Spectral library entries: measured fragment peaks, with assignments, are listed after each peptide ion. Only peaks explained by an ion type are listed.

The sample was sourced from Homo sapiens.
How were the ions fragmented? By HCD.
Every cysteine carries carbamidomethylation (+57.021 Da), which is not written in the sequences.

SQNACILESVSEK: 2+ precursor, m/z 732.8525
101.071 : 243 immonium Q,
102.055 : 94 immonium E,
129.102 : 348 y1-H2O,
130.086 : 162 y1-NH3,
133.043 : 226 immonium C(cam),
147.113 : 291 y1,
158.092 : 163 internal NA-CO,
186.087 : 124 internal NA,
198.087 : 141 b2-H2O,
199.071 : 200 b2-NH3,
216.097 : 1000 b2,
313.113 : 153 b3-NH3,
330.138 : 289 b3,
346.118 : 129 internal NAC,
363.186 : 417 y3,
401.177 : 237 b4,
462.253 : 127 y4,
549.288 : 383 y5,
678.330 : 326 y6,
791.413 : 489 y7,
904.495 : 272 y8,
1064.526 : 352 y9,
1135.565 : 227 y10,
1249.612 : 254 y11
Certainty: 99%

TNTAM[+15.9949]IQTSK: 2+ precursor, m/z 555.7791
101.072 : 145 immonium Q,
129.103 : 1000 y1-H2O,
130.087 : 494 y1-NH3,
147.114 : 991 y1,
188.104 : 100 a2,
198.089 : 106 b2-H2O,
199.072 : 141 b2-NH3,
216.099 : 969 b2,
234.147 : 130 y2,
299.136 : 112 b3-H2O,
335.194 : 289 y3,
362.192 : 115 y6++,
463.254 : 277 y4,
496.250 : 100 y9-H2O++,
546.773 : 109 precursor-H2O++,
576.339 : 410 y5,
659.376 : 152 y6-CH4SO,
723.375 : 586 y6,
730.413 : 265 y7-CH4SO,
794.411 : 469 y7,
831.462 : 357 y8-CH4SO,
895.461 : 599 y8
Certainty: 99%

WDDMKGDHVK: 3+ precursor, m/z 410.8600
110.072 : 194 immonium H,
129.103 : 1000 y1-H2O,
130.087 : 316 y1-NH3,
147.113 : 324 y1,
159.092 : 639 immonium W,
228.171 : 45 y2-H2O,
246.182 : 182 y2,
310.115 : 421 internal GDH,
333.682 : 53 y6-NH3++,
342.196 : 86 y6++,
383.241 : 307 y3,
398.712 : 57 y7-H2O++,
407.716 : 155 y7++,
409.184 : 286 internal GDHV,
432.189 : 44 internal DMKG,
438.211 : 84 internal KGDH,
498.270 : 50 y4,
522.746 : 71 y9++,
537.279 : 307 y5-H2O,
555.290 : 769 y5,
665.373 : 67 y6-H2O,
683.385 : 265 y6,
831.294 : 50 b7-NH3
Certainty: 90%

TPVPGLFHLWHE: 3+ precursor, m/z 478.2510
110.072 : 390 immonium H,
120.081 : 172 immonium F,
127.086 : 90 internal PG-CO,
130.050 : 88 y1-H2O,
148.060 : 139 y1,
155.082 : 414 internal PG,
169.134 : 1000 internal PV-CO,
171.113 : 558 a2,
181.097 : 94 b2-H2O,
197.129 : 414 internal PV,
199.108 : 595 b2,
251.151 : 42 internal HL,
267.108 : 56 y2-H2O,
268.165 : 367 internal PGL,
280.166 : 137 b3-H2O,
285.119 : 597 y2,
298.177 : 548 b3,
324.145 : 135 internal WH,
415.236 : 154 internal PGLF,
437.230 : 53 internal HLW,
471.199 : 310 y3,
552.294 : 200 internal PGLFH,
568.288 : 315 y9++,
568.790 : 421 y9++ iso1,
584.285 : 277 y4,
617.819 : 31 y10++,
618.323 : 42 y10++ iso1,
665.380 : 244 internal PGLFHL,
712.395 : 30 b7,
721.345 : 221 y5,
868.410 : 257 y6,
1038.522 : 115 y8,
1135.566 : 54 y9
Certainty: 99%

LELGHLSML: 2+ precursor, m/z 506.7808
110.072 : 199 immonium H,
132.102 : 222 y1,
167.093 : 52 internal GH-CO,
191.086 : 51 internal SM-CO,
195.088 : 149 internal GH,
215.140 : 1000 a2,
219.081 : 39 internal SM,
223.156 : 49 internal HL-CO,
243.135 : 554 b2,
251.151 : 132 internal HL,
263.143 : 123 y2,
308.173 : 599 internal LGH,
338.182 : 40 internal HLS,
366.707 : 52 b7-H2O++,
375.712 : 37 b7++,
395.204 : 88 internal GHLS,
421.257 : 247 internal LGHL,
437.217 : 104 internal ELGH,
522.308 : 167 a5,
532.289 : 75 b5-H2O,
550.300 : 277 b5,
600.319 : 100 y5,
635.391 : 52 a6,
639.331 : 238 y6-H2O,
657.340 : 121 y6,
663.386 : 119 b6,
732.409 : 189 b7-H2O,
750.422 : 217 b7,
752.416 : 99 y7-H2O,
770.425 : 284 y7,
863.446 : 96 b8-H2O,
881.456 : 174 b8,
899.467 : 122 y8
Certainty: 99%